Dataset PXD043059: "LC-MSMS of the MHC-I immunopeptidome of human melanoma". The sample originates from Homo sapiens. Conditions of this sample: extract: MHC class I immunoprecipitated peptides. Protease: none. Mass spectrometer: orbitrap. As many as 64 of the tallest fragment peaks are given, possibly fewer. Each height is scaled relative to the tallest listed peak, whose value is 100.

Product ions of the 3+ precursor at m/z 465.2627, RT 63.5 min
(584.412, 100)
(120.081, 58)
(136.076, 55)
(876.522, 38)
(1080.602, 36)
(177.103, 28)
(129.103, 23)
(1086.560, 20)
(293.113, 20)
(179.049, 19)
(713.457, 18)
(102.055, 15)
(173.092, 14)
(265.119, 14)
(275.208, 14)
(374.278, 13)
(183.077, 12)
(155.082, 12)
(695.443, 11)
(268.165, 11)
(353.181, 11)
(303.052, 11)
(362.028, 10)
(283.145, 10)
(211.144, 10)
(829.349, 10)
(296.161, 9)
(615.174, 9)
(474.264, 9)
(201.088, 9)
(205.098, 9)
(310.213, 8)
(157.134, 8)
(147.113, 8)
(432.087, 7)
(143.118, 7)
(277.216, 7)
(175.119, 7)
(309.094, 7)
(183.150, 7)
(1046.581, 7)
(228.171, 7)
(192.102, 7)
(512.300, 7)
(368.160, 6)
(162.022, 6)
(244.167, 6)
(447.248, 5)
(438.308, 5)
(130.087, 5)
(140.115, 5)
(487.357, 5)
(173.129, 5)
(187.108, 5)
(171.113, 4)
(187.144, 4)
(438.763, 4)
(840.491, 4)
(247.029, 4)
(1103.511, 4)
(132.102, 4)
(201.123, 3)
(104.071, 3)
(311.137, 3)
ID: EAIGFYEPIVKK, probability 99%
Modified residues: none | Molecular formula: C67H104N14O18 | Calculated mass: 1392.7653 Da | Matched intensity: 73% | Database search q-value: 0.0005 | Residues whose order the peaks leave open: E1-A2
Interpreted peaks:
* 102.055 = a1
* 120.081 = imm(F)
* 129.103 = y1-H2O
* 130.087 = y1-NH3
* 136.076 = imm(Y)
* 143.118 = internal IG-CO
* 147.113 = y1
* 171.113 = internal IG
* 173.092 = a2
* 177.103 = internal GF-CO
* 183.077 = b2-H2O
* 183.150 = internal PI-CO
* 201.088 = b2
* 205.098 = internal GF
* 211.144 = internal PI
* 228.171 = internal VK
* 265.119 = internal YE-CO
* 275.208 = y2
* 283.145 = internal FY-CO
* 293.113 = internal YE
* 296.161 = b3-H2O
* 310.213 = internal PIV
* 311.137 = internal FY
* 353.181 = b4-H2O
* 368.160 = internal GFY
* 374.278 = y3
* 438.308 = internal PIVK
* 438.763 = y7++
* 487.357 = y4
* 512.300 = y8++
* 584.412 = y5
* 695.443 = y6-H2O
* 713.457 = y6
* 876.522 = y7
* 1080.602 = y9